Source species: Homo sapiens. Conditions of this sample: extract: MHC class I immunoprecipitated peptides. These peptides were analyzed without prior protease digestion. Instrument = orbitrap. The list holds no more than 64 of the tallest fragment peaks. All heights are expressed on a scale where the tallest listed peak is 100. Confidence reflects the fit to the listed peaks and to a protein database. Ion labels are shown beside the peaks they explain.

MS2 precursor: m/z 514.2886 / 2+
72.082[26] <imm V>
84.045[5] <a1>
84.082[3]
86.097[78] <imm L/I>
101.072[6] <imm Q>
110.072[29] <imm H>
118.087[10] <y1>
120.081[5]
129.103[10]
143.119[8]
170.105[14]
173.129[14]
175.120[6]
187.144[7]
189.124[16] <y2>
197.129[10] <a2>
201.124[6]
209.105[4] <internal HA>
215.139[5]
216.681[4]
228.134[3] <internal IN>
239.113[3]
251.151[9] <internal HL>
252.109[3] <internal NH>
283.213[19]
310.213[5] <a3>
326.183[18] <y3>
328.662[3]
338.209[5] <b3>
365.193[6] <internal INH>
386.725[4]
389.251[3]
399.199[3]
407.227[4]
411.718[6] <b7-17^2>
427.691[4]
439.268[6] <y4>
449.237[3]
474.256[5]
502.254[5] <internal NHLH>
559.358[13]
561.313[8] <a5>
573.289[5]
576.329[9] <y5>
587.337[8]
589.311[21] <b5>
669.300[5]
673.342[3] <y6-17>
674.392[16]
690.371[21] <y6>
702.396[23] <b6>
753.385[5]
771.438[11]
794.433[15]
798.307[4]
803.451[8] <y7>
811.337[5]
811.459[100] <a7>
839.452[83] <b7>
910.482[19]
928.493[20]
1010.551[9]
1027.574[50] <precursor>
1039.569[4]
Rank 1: (pyro)-QLINHLHAV
Reliability: very high
Molecular formula: C47H74N14O12 | Intensity explained: 68% | Backbone bonds with an ion: 7 of 8 | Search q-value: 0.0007 | Species: Homo sapiens | Neutral mass: 1026.563 Da | Stretches of unproven order: Q1-L2